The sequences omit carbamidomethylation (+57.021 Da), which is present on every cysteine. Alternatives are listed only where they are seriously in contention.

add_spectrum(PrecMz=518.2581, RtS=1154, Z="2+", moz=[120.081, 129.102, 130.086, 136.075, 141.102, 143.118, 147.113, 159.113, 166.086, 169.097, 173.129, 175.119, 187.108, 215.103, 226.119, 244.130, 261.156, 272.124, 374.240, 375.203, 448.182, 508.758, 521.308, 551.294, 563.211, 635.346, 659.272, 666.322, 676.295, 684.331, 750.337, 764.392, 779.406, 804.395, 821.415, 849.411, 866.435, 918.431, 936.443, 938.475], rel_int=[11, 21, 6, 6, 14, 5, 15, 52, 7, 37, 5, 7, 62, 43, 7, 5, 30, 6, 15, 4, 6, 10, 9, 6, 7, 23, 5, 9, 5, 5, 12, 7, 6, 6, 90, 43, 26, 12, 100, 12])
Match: VDGENFLNK
Conf.: confident, 99%
Modifications: none; Share of listed intensity explained: 62%; Protein match: Complement component c3b, tandem duplicate 2 (LOC118312277, A0A8D3BHY9); Residues the ladder does not order: none
Ions assigned: 147.113 is y1; 261.156 is y2; 374.240 is y3; 521.308 is y4; 635.346 is y5; 764.392 is y6; 821.415 is y7; 936.443 is y8; 215.103 is b2; 272.124 is b3; 129.102 is y1-H2O; 130.086 is y1-NH3; 804.395 is y7-NH3; 918.431 is y8-H2O; 187.108 is a2; 244.130 is a3; 375.203 is internal NFL; 448.182 is internal GENF; 120.081 is immonium F

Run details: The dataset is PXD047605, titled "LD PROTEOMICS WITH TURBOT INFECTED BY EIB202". The sample derives from Scophthalmus maximus. Recorded for this sample: material: liver lipid droplets; time: 48 hours post-injection; treatment: PBS injection (control). The digest was prepared with trypsin. The instrument in this experiment was Q Exactive HF; ions were fragmented by HCD.